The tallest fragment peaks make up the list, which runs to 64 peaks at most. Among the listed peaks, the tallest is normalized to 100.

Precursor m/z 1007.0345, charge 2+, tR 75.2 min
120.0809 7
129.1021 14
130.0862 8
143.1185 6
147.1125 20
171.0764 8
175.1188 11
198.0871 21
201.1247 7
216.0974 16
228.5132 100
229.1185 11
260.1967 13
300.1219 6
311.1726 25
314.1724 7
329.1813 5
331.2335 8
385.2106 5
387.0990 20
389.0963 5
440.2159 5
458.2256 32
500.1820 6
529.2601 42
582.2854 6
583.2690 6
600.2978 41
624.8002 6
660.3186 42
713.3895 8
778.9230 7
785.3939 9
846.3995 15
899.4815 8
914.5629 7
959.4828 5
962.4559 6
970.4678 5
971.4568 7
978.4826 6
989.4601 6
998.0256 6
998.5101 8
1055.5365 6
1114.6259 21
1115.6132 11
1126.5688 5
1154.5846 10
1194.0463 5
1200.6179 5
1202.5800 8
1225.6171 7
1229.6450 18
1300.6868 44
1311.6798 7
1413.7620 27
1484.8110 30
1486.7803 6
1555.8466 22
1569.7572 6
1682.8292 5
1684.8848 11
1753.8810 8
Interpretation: (+57.02)-ASLEAAIADAEQRGELAIK (60%)
Annotated peaks: 147.1125 y1, 260.1967 y2, 331.2335 y3, 1114.6259 y10, 1229.6450 y11, 1300.6868 y12, 1413.7620 y13, 1484.8110 y14, 1555.8466 y15, 1684.8848 y16, 899.4815 y17^2, 216.0974 b2, 329.1813 b3, 458.2256 b4, 529.2601 b5, 600.2978 b6, 713.3895 b7, 970.4678 b10, 1569.7572 b15, 1682.8292 b16, 1753.8810 b17, 129.1021 y1-H2O, 130.0862 y1-NH3, 198.0871 b2-H2O, 311.1726 b3-H2O, 440.2159 b4-H2O, 582.2854 b6-H2O, 998.0256 prec-H2O^2, 998.5101 prec-NH3^2, 201.1247 int(SL), 314.1724 int(LEA), 385.2106 int(LEAA)

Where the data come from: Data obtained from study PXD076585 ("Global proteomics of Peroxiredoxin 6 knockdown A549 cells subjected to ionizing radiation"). Sampled organism(s): Homo sapiens. Sample conditions: strain: A549; material: cells. Proteins were subjected to digestion with trypsin. MS instrument: Orbitrap Exploris 480 | fragmentation: HCD.